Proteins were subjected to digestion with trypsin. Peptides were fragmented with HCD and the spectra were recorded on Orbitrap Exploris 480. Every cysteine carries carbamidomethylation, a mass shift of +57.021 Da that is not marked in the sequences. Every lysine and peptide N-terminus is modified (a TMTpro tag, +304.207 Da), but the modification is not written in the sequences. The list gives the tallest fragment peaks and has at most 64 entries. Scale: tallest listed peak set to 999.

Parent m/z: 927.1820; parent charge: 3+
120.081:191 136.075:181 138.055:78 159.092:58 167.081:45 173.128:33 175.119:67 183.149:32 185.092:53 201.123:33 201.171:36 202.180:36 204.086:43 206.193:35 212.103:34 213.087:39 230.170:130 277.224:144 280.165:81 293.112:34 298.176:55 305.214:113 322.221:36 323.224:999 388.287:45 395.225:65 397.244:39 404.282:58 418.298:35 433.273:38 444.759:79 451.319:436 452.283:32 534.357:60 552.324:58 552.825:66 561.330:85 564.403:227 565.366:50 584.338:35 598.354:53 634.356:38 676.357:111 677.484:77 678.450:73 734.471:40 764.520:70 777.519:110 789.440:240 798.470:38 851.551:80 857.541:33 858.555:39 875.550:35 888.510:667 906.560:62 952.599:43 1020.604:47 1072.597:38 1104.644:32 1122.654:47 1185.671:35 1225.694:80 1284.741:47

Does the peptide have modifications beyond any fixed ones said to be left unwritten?
Yes. The peptide carries the following: oxidation on M17.

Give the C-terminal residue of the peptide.
Lysine, K.

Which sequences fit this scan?
FILVENTYEEVVLQTVM[+15.9949]K, 99%

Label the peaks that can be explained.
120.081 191 F immonium
136.075 181 Y immonium
138.055 78 none
159.092 58 none
167.081 45 none
173.128 33 none
175.119 67 none
183.149 32 none
185.092 53 none
201.123 33 none
201.171 36 none
202.180 36 none
204.086 43 none
206.193 35 none
212.103 34 none
213.087 39 none
230.170 130 none
277.224 144 none
280.165 81 none
293.112 34 none
298.176 55 none
305.214 113 tag ion
322.221 36 none
323.224 999 none
388.287 45 none
395.225 65 none
397.244 39 none
404.282 58 none
418.298 35 none
433.273 38 none
444.759 79 none
451.319 436 y1
452.283 32 b1
534.357 60 y2-CH4SO
552.324 58 none
552.825 66 none
561.330 85 y7-NH3^2
564.403 227 none
565.366 50 b2
584.338 35 none
598.354 53 y2
634.356 38 none
676.357 111 none
677.484 77 none
678.450 73 b3
734.471 40 y4-CH4SO
764.520 70 none
777.519 110 b4
789.440 240 none
798.470 38 y4
851.551 80 none
857.541 33 none
858.555 39 none
875.550 35 none
888.510 667 none
906.560 62 b5
952.599 43 none
1020.604 47 b6
1072.597 38 none
1104.644 32 none
1122.654 47 none
1185.671 35 none
1225.694 80 none
1284.741 47 none